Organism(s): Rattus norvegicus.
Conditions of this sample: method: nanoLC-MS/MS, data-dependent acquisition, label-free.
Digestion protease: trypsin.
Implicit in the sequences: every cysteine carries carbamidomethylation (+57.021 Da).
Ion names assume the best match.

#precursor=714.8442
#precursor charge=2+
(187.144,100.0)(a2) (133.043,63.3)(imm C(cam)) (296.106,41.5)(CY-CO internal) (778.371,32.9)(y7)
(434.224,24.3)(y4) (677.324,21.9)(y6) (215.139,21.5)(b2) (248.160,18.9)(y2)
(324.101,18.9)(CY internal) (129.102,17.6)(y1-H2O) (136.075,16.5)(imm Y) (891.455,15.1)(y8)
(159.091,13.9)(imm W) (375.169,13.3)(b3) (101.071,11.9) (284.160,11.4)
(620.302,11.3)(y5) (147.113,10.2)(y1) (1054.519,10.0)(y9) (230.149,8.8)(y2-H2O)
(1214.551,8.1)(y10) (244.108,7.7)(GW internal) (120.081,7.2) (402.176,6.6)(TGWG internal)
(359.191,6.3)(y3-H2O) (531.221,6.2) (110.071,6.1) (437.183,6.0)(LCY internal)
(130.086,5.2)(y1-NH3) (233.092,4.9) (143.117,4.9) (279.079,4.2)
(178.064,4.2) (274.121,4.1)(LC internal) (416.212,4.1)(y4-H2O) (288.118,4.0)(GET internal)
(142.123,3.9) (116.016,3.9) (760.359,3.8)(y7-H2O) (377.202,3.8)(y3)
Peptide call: TLCYITGWGETK
Confidence: 0.99
Could also be: none in contention
Mods: only the fixed ones; Error: -1.2 ppm; Bonds covered: 10 of 11; Precursor neutral mass: 1427.674 Da; Stretches of unproven order: T1-L2